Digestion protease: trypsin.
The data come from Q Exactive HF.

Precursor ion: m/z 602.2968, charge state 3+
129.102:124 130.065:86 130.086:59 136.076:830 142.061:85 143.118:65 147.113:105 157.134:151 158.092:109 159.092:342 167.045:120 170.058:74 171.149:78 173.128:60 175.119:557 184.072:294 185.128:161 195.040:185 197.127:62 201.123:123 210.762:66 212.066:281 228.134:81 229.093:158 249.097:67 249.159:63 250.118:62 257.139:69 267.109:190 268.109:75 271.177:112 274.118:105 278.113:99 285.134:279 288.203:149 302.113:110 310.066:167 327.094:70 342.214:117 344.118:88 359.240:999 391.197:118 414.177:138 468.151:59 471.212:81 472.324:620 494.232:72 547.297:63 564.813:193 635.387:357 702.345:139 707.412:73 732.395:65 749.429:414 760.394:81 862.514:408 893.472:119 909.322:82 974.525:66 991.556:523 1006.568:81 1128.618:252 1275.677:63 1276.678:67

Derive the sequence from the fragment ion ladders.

Precursor at m/z 602.2968 and 3+, hence neutral mass 1803.869 Da.

y ladder as read from the C-terminus, with water plus a proton (19.018) as the base:
y1 175.119: +156.101 = R
y2 288.203: +113.084 = L/I
y3 359.240: +71.037 = A
y4 472.324: +113.084 = L/I
y5 635.387: +163.063 = Y
y6 749.429: +114.042 = N
y7 862.514: +113.085 = L/I
y8 991.556: +129.042 = E
y9 1128.618: +137.062 = H
y10 1275.677: +147.059 = F
Spacing between the final y ion and MH+: 529.20 = a gap, left open

The b ions, taken from the N-terminus, build up from a proton (1.007):
b2 229.093: +228.086 = a mass that would fit M + P, or N + N
b3 344.118: +115.025 = D

Across the two ladders, b 344.118 to the complement of y 1275.677: 186.09 = W

Reading, N- to C-terminus: {228.086}DWFHELNYLALR (unresolved stretches are given as masses). Any L could be I.

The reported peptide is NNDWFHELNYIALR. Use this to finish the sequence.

Gap 228.086 -> NN (228.086)
Total: 1803.869 Da calculated, 1803.869 Da from the precursor.

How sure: 0.99
Ions assigned:
136.076 → Imm-Y
157.134 → internal IA-CO
158.092 → y1-NH3
159.092 → Imm-W
175.119 → y1
185.128 → internal IA
212.066 → b2-NH3
228.134 → internal LN
229.093 → b2
249.097 → internal HE-H2O
250.118 → internal NY-CO
257.139 → internal FH-CO
267.109 → internal HE
271.177 → y2-NH3
274.118 → internal DW-CO
278.113 → internal NY
285.134 → internal FH
288.203 → y2
302.113 → internal DW
327.094 → b3-NH3
342.214 → y3-NH3
344.118 → b3
359.240 → y3
391.197 → internal LNY
414.177 → internal FHE
471.212 → internal WFH
472.324 → y4
494.232 → internal HELN
564.813 → y9++
635.387 → y5
749.429 → y6
862.514 → y7
974.525 → y8-NH3
991.556 → y8
1128.618 → y9
1275.677 → y10
1276.678 → y10 13C